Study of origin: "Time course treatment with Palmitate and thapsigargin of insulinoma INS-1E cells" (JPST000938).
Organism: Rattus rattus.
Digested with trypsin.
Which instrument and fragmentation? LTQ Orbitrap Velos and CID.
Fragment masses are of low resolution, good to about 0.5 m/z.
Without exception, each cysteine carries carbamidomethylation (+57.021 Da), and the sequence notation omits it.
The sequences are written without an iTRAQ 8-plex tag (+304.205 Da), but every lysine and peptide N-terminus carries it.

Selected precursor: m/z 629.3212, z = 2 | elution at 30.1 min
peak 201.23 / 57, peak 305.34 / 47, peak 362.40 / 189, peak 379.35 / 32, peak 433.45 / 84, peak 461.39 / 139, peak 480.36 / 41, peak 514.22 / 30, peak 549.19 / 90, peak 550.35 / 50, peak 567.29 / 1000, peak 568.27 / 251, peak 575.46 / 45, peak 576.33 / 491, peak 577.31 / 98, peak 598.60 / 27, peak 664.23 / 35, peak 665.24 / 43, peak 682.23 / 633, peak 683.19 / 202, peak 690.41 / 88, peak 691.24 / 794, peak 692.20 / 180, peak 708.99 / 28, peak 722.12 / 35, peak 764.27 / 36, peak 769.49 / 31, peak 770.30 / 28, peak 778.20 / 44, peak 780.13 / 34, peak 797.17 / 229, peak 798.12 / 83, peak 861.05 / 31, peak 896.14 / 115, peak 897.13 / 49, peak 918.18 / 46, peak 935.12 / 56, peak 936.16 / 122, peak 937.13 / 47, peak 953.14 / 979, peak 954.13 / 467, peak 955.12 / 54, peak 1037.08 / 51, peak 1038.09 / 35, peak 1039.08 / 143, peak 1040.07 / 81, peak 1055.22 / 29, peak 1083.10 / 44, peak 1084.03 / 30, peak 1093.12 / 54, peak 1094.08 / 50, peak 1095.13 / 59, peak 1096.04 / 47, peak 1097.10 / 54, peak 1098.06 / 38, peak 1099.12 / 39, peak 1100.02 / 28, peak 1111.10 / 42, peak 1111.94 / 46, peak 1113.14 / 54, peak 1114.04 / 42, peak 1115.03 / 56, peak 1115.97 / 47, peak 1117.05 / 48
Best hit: GVDDSTGFR 0.99
Elemental formula: C46[13C]7H84N15[15N]O19; Precursor mass error: -2.0 ppm; Matched intensity: 59%; Backbone bonds with an ion: 6 of 8
Annotated peaks: y5 = 567.29, y6 = 682.23, y7 = 797.17, y8 = 896.14, b1 = 362.40, b2 = 461.39, b3 = 576.33, b4 = 691.24, b5 = 778.20, b7 = 936.16, y5-H2O = 549.19, y6-H2O = 664.23, y6-NH3 = 665.24, a2 = 433.45, y5 13C = 568.27, b3 13C = 577.31, y6 13C = 683.19, b4 13C = 692.20, y7 13C = 798.12, y8 13C = 897.13, b7 13C = 937.13